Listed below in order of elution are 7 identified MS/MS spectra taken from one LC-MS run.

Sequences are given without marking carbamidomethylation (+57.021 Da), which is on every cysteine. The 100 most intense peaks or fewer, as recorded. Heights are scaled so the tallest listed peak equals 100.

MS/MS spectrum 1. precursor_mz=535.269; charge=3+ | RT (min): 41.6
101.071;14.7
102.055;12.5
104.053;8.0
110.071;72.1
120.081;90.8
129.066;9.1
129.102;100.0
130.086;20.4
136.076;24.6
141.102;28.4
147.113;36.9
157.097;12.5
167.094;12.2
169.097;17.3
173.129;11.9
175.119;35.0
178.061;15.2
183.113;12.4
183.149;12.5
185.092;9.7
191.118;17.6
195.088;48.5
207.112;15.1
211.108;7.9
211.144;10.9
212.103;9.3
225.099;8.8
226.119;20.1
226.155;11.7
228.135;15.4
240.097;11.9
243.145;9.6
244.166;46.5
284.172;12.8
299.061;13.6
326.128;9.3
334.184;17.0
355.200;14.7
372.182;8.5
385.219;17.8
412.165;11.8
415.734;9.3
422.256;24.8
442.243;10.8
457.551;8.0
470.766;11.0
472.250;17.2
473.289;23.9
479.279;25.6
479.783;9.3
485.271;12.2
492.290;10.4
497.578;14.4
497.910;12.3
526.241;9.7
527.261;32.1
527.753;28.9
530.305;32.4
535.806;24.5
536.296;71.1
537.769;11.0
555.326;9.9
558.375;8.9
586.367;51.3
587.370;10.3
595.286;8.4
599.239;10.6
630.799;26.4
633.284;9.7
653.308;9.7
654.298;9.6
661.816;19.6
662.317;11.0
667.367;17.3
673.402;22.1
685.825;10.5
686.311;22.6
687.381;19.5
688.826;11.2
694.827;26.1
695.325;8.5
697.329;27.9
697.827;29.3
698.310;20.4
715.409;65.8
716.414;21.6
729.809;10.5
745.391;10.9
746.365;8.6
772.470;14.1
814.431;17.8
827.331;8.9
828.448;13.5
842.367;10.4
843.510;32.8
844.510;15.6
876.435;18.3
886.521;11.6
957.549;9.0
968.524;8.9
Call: LPAGADNHCIIASHK - 0.90
Identified fragments:
147.11 → y1
284.17 → y2
442.24 → y4
555.33 → y5
828.45 → y7
661.82 → y12++
697.33 → y13++
497.58 → y14+++
211.14 → b2
129.10 → y1-H2O
130.09 → y1-NH3
653.31 → y12-NH3++
688.83 → y13-NH3++
183.15 → a2
110.07 → H immonium
497.91 → y14+++ 13C
662.32 → y12++ 13C
697.83 → y13++ 13C

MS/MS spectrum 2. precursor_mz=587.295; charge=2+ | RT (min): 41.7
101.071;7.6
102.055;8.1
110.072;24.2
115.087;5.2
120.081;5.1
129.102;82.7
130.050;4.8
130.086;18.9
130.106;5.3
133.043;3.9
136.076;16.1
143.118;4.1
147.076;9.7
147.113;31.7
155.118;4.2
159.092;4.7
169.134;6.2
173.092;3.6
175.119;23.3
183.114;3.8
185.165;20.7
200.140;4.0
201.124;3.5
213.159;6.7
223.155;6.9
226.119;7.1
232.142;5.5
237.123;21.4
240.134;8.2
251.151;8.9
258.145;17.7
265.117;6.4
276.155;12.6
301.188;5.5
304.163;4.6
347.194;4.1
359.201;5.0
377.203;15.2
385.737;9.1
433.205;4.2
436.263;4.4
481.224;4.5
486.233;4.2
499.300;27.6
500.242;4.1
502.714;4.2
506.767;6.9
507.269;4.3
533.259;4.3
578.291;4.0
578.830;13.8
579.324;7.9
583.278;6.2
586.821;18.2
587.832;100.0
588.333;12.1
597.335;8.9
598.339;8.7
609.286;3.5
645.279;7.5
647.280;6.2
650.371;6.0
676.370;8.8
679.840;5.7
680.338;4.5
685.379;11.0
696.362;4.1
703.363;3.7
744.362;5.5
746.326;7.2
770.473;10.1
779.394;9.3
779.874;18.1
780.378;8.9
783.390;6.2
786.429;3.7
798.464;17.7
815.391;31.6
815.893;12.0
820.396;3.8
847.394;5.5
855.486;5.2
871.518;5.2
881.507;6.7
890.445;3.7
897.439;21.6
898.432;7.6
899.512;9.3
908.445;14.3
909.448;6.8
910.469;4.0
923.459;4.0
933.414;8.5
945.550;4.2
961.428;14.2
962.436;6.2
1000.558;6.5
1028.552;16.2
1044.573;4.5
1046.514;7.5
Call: IVNSLM[+15.9949]MHGR - 0.85
Identified fragments:
175.12 → y1
232.14 → y2
500.24 → y4
647.28 → y5
847.39 → y7
961.43 → y8
481.22 → y8++
213.16 → b2
583.28 → y5-CH4SO
696.36 → y6-CH4SO
897.44 → y8-CH4SO
185.17 → a2
578.29 → parent-H2O++
110.07 → H immonium
962.44 → y8 13C
Further peaks fit a co-eluting peptide: KLDDAVADAEK/2 at m/z 587.80, with y1 147.11, y2 276.16, y3 347.19, y5 533.26, y7 703.36, y9 933.41

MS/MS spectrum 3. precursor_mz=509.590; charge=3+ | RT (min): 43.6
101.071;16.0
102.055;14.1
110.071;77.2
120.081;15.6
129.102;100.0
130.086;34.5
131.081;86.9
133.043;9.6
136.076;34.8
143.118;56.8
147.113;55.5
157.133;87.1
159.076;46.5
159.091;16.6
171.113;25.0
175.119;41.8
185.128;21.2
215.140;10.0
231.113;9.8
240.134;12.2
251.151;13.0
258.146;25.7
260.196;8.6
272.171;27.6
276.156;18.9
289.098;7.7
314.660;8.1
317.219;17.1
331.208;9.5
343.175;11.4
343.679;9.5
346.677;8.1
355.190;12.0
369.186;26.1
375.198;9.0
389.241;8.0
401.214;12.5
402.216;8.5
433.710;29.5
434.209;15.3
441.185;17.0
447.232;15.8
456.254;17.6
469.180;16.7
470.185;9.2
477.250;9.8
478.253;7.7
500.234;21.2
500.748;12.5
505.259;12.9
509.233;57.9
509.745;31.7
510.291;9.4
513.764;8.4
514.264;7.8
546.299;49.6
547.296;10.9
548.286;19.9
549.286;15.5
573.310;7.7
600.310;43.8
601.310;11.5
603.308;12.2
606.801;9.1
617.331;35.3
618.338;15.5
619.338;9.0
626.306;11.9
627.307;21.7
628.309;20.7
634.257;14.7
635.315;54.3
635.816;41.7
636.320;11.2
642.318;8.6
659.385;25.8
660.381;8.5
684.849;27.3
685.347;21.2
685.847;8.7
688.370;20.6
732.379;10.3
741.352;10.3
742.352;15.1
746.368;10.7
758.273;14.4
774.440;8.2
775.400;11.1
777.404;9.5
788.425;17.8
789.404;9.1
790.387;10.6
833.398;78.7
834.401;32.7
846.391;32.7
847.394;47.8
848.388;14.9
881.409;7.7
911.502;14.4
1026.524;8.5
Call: SAVGWDHQEKLEK - 0.99
Identified fragments:
147.11 → y1
276.16 → y2
389.24 → y3
774.44 → y6
911.50 → y7
456.25 → y7++
1026.52 → y8
513.76 → y8++
606.80 → y9++
635.32 → y10++
684.85 → y11++
159.08 → b2
258.15 → b3
626.31 → b11++
129.10 → y1-H2O
130.09 → y1-NH3
505.26 → y8-NH3++
240.13 → b3-H2O
131.08 → a2
343.18 → internal VGW
101.07 → Q immonium
102.06 → E immonium
110.07 → H immonium
159.09 → W immonium
514.26 → y8++ 13C
635.82 → y10++ 13C
636.32 → y10++ 13C2
685.35 → y11++ 13C
685.85 → y11++ 13C2

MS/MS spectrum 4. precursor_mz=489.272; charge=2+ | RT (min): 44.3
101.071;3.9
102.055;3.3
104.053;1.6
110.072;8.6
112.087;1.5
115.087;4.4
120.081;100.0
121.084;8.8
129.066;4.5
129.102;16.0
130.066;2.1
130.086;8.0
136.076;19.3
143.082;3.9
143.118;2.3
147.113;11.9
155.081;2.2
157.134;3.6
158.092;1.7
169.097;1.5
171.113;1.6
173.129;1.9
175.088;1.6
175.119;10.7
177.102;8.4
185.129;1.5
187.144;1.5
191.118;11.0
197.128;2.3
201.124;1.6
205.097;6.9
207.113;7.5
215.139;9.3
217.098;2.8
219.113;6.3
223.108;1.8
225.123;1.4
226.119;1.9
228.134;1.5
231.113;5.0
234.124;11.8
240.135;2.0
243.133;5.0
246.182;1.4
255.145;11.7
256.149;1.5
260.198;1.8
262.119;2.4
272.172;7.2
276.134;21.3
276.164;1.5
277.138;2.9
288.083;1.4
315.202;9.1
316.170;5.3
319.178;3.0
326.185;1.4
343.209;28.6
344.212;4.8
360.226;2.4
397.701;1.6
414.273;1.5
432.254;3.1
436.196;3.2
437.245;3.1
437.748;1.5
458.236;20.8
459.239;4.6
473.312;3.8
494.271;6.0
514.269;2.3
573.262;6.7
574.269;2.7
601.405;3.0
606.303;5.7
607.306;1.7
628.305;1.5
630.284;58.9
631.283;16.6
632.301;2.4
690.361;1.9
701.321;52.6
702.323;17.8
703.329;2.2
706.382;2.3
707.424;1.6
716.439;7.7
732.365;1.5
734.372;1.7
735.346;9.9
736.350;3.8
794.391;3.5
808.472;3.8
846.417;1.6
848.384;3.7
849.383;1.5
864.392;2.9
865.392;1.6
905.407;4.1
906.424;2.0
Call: NFDKLNVK - 0.99
Identified fragments:
147.11 → y1
246.18 → y2
360.23 → y3
473.31 → y4
601.41 → y5
716.44 → y6
432.25 → y7++
262.12 → b2
732.37 → b6
129.10 → y1-H2O
130.09 → y1-NH3
234.12 → a2
120.08 → F immonium
121.08 → F immonium 13C

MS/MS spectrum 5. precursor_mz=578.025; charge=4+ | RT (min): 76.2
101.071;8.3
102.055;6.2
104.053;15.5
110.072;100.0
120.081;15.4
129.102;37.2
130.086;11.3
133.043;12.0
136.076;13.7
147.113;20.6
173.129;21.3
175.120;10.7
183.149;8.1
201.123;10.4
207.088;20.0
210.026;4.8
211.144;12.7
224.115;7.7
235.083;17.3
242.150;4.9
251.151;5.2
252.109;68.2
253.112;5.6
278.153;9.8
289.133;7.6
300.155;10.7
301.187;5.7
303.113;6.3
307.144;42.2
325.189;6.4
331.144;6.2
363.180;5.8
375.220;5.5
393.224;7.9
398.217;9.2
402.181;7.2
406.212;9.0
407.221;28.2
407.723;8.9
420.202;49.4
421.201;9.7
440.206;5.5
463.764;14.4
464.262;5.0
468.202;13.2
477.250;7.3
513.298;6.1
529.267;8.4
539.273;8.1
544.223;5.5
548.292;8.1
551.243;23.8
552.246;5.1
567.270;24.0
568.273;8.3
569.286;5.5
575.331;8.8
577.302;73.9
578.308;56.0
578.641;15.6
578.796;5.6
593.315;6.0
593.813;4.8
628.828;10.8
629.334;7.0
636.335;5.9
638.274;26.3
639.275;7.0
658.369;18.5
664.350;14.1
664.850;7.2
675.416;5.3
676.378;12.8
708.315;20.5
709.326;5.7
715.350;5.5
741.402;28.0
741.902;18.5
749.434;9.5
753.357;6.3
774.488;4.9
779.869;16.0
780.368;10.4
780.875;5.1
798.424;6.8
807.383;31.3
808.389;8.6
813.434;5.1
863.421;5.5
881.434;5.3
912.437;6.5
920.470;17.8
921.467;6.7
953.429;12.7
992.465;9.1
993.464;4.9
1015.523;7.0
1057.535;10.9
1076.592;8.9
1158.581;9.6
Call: MAQHVPTLHPTSEELSMGGMR - 0.99
Identified fragments:
175.12 → y1
363.18 → y3
420.20 → y4
551.24 → y5
638.27 → y6
331.14 → b3
468.20 → b4
567.27 → b5
1015.52 → b9
715.35 → b13++
779.87 → b14++
289.13 → y2-NH3
912.44 → y17-H2O++
440.21 → a4
539.27 → a5
544.22 → internal PTSEE
101.07 → Q immonium
102.06 → E immonium
104.05 → M immonium
110.07 → H immonium
552.25 → y5 13C
568.27 → b5 13C
639.28 → y6 13C
780.37 → b14++ 13C
780.88 → b14++ 13C2

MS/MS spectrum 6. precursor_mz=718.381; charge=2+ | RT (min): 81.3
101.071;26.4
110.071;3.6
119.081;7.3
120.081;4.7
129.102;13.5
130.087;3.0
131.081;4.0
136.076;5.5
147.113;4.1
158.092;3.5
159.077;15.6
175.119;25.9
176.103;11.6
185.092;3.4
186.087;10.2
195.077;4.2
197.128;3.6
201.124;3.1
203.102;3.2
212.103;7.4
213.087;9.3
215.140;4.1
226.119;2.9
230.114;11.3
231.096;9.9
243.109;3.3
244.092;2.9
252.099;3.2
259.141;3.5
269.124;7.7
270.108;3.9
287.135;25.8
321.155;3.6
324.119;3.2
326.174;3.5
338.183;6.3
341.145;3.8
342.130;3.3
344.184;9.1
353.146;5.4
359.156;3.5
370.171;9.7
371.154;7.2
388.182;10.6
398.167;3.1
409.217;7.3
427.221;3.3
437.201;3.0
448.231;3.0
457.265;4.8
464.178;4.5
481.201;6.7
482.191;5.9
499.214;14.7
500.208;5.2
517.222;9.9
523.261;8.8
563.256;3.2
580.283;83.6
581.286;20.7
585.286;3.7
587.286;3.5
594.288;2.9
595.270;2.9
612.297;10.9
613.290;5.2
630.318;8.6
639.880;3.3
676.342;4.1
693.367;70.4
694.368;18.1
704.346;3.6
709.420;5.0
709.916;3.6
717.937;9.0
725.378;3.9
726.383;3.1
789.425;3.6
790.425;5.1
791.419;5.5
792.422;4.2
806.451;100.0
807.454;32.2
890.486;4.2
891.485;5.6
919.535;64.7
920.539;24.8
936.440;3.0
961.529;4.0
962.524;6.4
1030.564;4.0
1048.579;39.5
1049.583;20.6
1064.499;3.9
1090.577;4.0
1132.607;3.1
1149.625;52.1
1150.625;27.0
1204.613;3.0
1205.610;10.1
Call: TGQTEILIGNAYR - 0.99
Identified fragments:
175.12 → y1
338.18 → y2
409.22 → y3
523.26 → y4
580.28 → y5
693.37 → y6
806.45 → y7
919.54 → y8
1048.58 → y9
1149.63 → y10
159.08 → b2
287.14 → b3
388.18 → b4
517.22 → b5
158.09 → y1-NH3
321.16 → y2-NH3
563.26 → y5-NH3
676.34 → y6-NH3
789.43 → y7-NH3
1030.56 → y9-H2O
1132.61 → y10-NH3
269.12 → b3-H2O
270.11 → b3-NH3
370.17 → b4-H2O
371.15 → b4-NH3
499.21 → b5-H2O
612.30 → b6-H2O
725.38 → b7-H2O
131.08 → a2
259.14 → a3
186.09 → internal GQ
203.10 → internal TE-CO
212.10 → internal QT-H2O
213.09 → internal TE-H2O
230.11 → internal QT
231.10 → internal TE
243.11 → internal GNA
341.15 → internal QTE-H2O
344.18 → internal TEI
359.16 → internal QTE
457.27 → internal TEIL
101.07 → Q immonium
136.08 → Y immonium
581.29 → y5 13C
694.37 → y6 13C
726.38 → b7-H2O 13C
807.45 → y7 13C
920.54 → y8 13C
1049.58 → y9 13C
1150.63 → y10 13C

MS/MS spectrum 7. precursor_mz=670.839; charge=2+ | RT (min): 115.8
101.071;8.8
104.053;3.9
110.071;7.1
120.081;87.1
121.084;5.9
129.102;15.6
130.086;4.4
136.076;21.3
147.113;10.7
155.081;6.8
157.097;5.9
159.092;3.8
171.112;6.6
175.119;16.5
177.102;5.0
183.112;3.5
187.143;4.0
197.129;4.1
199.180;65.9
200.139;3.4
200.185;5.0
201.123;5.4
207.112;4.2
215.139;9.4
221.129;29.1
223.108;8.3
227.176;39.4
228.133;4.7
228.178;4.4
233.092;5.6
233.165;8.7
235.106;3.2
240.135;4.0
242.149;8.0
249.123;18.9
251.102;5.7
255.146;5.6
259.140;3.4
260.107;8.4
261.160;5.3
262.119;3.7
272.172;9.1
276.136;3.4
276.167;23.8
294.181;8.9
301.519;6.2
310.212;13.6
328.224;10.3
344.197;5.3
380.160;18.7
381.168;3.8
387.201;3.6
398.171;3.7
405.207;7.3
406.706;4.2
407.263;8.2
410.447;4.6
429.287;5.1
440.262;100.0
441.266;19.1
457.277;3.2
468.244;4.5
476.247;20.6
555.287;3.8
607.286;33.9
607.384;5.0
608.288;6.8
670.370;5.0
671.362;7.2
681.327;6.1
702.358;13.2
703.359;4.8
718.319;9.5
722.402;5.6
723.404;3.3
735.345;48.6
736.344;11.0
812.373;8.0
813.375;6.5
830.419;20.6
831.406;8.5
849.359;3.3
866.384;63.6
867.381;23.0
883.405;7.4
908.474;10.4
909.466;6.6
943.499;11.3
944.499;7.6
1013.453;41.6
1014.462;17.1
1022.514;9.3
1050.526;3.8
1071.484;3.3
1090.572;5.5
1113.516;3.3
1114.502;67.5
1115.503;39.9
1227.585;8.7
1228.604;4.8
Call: LLTFMQMAETR - 0.99
Identified fragments:
175.12 → y1
276.17 → y2
405.21 → y3
476.25 → y4
607.29 → y5
735.35 → y6
866.38 → y7
1013.45 → y8
1114.50 → y9
1227.59 → y10
227.18 → b2
328.22 → b3
259.14 → y2-NH3
387.20 → y3-H2O
718.32 → y6-NH3
849.36 → y7-NH3
310.21 → b3-H2O
457.28 → b4-H2O
199.18 → a2
187.14 → internal LT-CO
197.13 → internal LT-H2O
215.14 → internal LT
221.13 → internal TF-CO
249.12 → internal TF
260.11 → internal MQ
101.07 → Q immonium
104.05 → M immonium
120.08 → F immonium
121.08 → F immonium 13C
200.19 → a2 13C
228.18 → b2 13C
608.29 → y5 13C
736.34 → y6 13C
867.38 → y7 13C
1014.46 → y8 13C
1115.50 → y9 13C

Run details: The sample was obtained from Dreissena rostriformis bugensis. Digestion enzyme: trypsin. Which instrument? Q Exactive HF-X.